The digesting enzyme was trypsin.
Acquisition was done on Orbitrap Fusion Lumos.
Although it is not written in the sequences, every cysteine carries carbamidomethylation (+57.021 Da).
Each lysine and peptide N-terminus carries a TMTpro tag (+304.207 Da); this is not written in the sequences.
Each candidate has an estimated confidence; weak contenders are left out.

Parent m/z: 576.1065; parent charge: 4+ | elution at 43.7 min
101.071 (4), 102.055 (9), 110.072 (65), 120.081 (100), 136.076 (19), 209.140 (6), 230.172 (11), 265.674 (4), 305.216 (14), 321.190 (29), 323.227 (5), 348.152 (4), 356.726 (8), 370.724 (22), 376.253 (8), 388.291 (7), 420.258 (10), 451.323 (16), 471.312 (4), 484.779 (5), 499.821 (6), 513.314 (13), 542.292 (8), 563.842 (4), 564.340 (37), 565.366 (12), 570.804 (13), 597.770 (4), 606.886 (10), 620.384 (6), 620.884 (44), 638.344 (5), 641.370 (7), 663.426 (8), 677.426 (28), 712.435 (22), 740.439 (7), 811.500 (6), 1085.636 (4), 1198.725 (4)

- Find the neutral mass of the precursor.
  2300.397 Da, calculated as (m/z − 1.00728) × 4.

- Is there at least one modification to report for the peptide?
  No modification to report.

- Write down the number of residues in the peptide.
  Residues: 12.

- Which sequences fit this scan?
  GFKGELIHVFNK (0.99)

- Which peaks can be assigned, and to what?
  102.055 E immonium
110.072 H immonium
120.081 F immonium
305.216 intact tag
356.726 y3²⁺
451.323 y1
471.312 b3²⁺
499.821 b4²⁺
564.340 b5²⁺
565.366 y2
620.884 b6²⁺
677.426 b7²⁺
712.435 y3
811.500 y4

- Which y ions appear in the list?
  y1, y2, y3 and y4.

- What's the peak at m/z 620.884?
  The ion b6²⁺ gives the peak at m/z 620.884; it corresponds to the first 6 residues (GFKGEL), charge 2+.

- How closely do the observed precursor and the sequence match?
  We calculate m/z 576.1029, so the error is +6.2 ppm.